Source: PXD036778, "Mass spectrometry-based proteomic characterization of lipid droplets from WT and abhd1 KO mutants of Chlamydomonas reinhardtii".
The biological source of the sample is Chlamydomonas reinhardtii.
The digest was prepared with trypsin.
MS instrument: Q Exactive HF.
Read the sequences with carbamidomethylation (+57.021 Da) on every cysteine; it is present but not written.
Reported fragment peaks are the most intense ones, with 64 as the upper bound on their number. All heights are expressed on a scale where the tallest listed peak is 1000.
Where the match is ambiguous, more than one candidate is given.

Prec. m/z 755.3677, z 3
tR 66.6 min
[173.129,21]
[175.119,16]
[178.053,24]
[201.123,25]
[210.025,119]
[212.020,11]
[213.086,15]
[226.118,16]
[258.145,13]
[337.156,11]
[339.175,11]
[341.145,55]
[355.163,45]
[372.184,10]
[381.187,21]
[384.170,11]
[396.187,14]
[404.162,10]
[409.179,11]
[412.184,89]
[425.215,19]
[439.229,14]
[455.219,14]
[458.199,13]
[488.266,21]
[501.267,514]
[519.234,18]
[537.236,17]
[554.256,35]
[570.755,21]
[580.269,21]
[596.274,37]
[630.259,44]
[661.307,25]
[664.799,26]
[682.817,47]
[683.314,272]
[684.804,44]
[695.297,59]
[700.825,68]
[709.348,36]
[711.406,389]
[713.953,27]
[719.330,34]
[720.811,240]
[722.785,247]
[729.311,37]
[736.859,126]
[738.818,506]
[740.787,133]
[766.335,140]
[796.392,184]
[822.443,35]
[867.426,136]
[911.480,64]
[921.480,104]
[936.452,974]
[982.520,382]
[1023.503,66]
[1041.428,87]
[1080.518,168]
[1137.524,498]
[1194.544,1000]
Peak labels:
258.145  y2-H2O+
337.156  b4-H2O+
341.145  internal PDQ
355.163  b4+
412.184  internal APDQ
501.267  y4+
537.236  b6-NH3+
554.256  b6+
630.259  internal PDAAM(+15.99)Q
711.406  y6+
766.335  b8+
822.443  y7-H2O+
911.480  y8+
982.520  y9+
Potential peptides:
- AAPDQAPDAAM(+15.99)QVAAEPLPQEK (90%)
Precursor error: +1.0 ppm
Explained intensity: 24%
Bonds covered: 7 of 21
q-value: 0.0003
Taxon: Chlamydomonas reinhardtii
Observed mass: 2263.081 Da